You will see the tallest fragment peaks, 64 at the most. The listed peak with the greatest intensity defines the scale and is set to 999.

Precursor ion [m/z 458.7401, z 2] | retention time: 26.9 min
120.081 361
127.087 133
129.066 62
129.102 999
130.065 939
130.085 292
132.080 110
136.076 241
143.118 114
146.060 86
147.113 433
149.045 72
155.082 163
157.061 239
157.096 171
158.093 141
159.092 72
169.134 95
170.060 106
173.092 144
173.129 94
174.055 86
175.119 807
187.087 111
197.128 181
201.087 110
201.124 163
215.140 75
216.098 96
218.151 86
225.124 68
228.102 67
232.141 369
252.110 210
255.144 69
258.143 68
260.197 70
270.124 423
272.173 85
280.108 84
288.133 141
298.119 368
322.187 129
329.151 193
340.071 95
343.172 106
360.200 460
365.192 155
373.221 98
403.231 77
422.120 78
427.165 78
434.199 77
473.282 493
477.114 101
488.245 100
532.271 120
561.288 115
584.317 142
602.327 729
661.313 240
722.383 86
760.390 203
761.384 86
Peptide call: GVVEELDR - near certain
Molecular formula: C38H65N11O15
Precursor error: -0.6 ppm
Matched intensity: 22%
Cleavages seen: 5 of 7
Peak labels: a2 at 129.102; b2 at 157.096; y1-NH3 at 158.093; y1 at 175.119; y3 at 403.231; y4 at 532.271; y5 at 661.313; y6 at 760.390

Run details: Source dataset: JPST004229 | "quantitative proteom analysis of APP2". The origin of the sample is Arabidopsis thaliana. The study examines how Rubisco large subunit (RbcL) in Arabidopsis is processed at its N-terminus by chloroplast aminopeptidases (MetAP1C, AMPP2) and the acetyltransferase GNAT7. It asks how disrupting this pathway affects Rubisco assembly, stimulation and stability. This dataset is a quantitative proteome analysis related to AMPP2. Peptides were generated by digestion with trypsin. The peptide ions were fragmented by HCD; the mass spectrometer was Orbitrap Exploris 480.